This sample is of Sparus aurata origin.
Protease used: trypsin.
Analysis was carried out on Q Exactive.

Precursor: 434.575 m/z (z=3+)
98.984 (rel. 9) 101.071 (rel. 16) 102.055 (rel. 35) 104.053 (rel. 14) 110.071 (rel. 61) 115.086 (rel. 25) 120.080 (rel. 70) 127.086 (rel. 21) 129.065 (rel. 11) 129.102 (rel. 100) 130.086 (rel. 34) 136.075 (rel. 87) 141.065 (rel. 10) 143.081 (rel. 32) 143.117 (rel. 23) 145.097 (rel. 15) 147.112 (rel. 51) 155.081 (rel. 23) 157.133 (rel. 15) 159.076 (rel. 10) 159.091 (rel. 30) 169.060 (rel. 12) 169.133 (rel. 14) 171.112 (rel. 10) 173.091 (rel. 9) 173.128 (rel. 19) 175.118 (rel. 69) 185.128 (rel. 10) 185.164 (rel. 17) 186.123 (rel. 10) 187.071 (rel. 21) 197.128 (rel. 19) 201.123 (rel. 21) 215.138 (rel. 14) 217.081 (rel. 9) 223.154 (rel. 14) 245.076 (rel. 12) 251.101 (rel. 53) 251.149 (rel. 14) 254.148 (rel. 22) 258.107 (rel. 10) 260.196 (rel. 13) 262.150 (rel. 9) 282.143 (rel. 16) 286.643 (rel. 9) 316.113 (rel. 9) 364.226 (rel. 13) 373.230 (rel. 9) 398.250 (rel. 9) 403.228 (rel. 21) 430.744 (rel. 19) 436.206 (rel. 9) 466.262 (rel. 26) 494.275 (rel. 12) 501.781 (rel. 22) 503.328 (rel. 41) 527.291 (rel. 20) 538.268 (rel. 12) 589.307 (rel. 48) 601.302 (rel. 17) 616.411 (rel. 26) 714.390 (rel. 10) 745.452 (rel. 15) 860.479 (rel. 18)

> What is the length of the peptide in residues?
Residue count: 12.

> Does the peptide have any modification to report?
No modification to report.

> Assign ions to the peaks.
{"175.118": "y1", "503.328": "y4", "616.411": "y5", "745.452": "y6", "373.230": "y6++", "860.479": "y7", "430.744": "y7++", "466.262": "y8++", "501.781": "y9++", "187.071": "b2", "364.226": "y6-H2O++", "169.060": "b2-H2O", "282.143": "b3-H2O", "102.055": "a1", "159.076": "a2", "258.107": "int(AAD)", "316.113": "int(ADE)"}

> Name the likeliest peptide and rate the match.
{"EGIAADELSLKR": 0.99}

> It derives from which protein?
Leucine rich pentatricopeptide repeat containing (LRPPRC, A0A671YBL8), residues 1387 to 1398.

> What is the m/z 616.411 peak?
The annotation at m/z 616.411 is y5, which stands for the last 5 residues (LSLKR), charge 1+.

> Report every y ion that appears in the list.
y1, y4, y5, y6, y7, y8 and y9.

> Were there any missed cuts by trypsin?
Yes, 1; the enzyme did not cut after K11.